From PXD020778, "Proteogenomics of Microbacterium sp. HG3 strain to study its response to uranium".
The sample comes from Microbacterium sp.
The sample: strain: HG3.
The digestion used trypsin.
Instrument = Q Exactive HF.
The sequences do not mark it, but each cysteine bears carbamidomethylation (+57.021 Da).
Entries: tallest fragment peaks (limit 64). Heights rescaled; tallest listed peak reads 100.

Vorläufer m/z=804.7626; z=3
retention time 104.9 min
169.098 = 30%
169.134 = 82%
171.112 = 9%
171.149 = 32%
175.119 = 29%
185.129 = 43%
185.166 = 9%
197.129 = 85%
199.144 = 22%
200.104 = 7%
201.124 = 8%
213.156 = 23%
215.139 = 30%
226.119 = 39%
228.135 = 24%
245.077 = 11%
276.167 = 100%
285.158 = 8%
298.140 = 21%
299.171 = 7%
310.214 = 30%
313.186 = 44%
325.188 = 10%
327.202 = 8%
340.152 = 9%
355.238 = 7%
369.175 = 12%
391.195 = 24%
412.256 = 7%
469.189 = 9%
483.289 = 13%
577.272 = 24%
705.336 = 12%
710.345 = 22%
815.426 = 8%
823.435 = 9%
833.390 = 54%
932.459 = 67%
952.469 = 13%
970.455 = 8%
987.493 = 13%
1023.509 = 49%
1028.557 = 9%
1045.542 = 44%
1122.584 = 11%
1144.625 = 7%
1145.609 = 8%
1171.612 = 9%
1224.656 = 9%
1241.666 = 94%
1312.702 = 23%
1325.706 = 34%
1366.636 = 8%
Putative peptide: IAQVAFNADGLAPVIVQQWDTR
How sure: 0.99
Not ruled out: none
PTMs: none
Monoisotopic mass: 2411.2597 Da
Explained intensity: 66%
Precursor neutral mass: 2411.266 Da
Residues whose order the peaks leave open: I1-A2, F6-G10, P13-V14
Peaks accounted for: internal-AP 169.098, internal-PV-CO 169.134, internal-VA 171.112, y1 175.119, b2 185.129, internal-PV 197.129, internal-AQ 200.104, internal-QV 228.135, y2 276.167, internal-AQV 299.171, internal-PVI 310.214, b3 313.186, y3 391.195, b4 412.256, b5 483.289, y4 577.272, y5 705.336, y6 833.390, y7 932.459, b10-NH3 970.455, b10 987.493, y8 1045.542, b12 1171.612, y10 1241.666, y11 1312.702
Likely co-fragmented peptide: ELDEVAELFESATR/2 at m/z 804.89, with y6 710.345, y7 823.435, y8 952.469, y9 1023.509, y10 1122.584